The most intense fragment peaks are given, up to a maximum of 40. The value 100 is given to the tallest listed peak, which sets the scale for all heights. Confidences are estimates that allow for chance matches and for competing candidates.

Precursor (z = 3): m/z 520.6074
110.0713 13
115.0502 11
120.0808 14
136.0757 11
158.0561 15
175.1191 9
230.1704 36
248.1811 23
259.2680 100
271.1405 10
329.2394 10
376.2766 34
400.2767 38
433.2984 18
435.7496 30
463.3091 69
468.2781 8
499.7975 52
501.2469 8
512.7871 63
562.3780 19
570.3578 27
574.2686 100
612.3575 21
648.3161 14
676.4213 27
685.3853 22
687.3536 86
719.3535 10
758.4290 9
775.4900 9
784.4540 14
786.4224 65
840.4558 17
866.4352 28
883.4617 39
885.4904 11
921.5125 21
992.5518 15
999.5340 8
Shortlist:
1. (tmt)-VAPDQTAFYYR, probability 0.90
Modifications: a TMT 6/10/11-plex tag on the N-terminus | Formula: C70[13C]4H107N16[15N]O20 | Matched intensity: 15% | Backbone bonds with an ion: 7 of 10 | Organism: Bacillus subtilis | Precursor neutral mass: 1558.800 Da | Order taken from the database: P3-D4, Q5-T6
Interpreted peaks: imm F 120.0808, imm Y 136.0757, y1 175.1191, whole tag 230.1704, b1 329.2394, b2 400.2767, y3 501.2469, b4 612.3575, y4 648.3161, y5 719.3535

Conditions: The analysed material came from Bacillus subtilis PY79. Recorded for this sample: strain: PY79; material: mature spores; extract: high pH reversed-phase peptide fraction; fraction: 3. Proteins were proteolysed with trypsin. Measured on Orbitrap Fusion.